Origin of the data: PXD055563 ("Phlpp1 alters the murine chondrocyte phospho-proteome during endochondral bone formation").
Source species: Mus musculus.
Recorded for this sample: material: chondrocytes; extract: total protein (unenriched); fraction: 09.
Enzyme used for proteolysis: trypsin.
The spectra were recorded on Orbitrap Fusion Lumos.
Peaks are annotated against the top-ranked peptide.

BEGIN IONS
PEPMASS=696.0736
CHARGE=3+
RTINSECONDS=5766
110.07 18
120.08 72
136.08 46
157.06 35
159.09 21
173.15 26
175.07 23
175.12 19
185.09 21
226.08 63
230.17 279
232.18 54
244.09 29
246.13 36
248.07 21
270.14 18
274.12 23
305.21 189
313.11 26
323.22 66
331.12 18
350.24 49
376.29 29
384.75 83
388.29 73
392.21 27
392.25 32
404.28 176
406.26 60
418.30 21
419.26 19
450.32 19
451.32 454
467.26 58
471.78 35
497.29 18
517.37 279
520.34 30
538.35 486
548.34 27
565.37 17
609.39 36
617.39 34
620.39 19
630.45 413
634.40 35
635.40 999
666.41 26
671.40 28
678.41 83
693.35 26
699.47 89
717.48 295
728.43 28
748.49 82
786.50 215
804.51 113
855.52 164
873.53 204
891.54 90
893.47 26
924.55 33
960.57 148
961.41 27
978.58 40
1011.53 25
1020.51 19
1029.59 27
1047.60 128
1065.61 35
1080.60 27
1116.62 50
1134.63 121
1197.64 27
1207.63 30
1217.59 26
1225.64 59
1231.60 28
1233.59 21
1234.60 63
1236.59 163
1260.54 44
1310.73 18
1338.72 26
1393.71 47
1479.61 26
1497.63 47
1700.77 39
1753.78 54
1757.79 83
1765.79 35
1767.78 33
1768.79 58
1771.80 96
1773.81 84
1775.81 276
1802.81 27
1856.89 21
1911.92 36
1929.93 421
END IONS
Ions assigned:
451.32  y1 +K(tmtpro)
538.35  y2 +S
635.40  y3 +P
748.49  y4 +L
404.28  b1 +(tmtpro)-V
517.37  b2 +I
630.45  b3 +L
717.48  b4 +S
804.51  b5 +S
891.54  b6 +S
978.58  b7 +S
1065.61  b8 +S
1225.64  b9 +C(cam)
1338.72  b10 +L
520.34  y2-H2O
617.39  y3-H2O
699.47  b4-H2O
786.50  b5-H2O
873.53  b6-H2O
960.57  b7-H2O
1047.60  b8-H2O
1207.63  b9-H2O
376.29  a1
1197.64  a9
1310.73  a10
157.06  int. SS-H2O
175.07  int. SS
185.09  int. PS
246.13  int. C(cam)L-CO
248.07  int. SC(cam)
274.12  int. C(cam)L
305.21  intact tag
ID: (tmtpro)-VILSSSSSC(cam)LLPSK(tmtpro) (prob. 0.99)
Formula: C79[13C]14H162N18[15N]4O28S | Mass error: -0.5 ppm | From protein: Lambda-crystallin homolog (Cryl1, Q99KP3) | Species: Mus musculus | Residues whose order the peaks leave open: none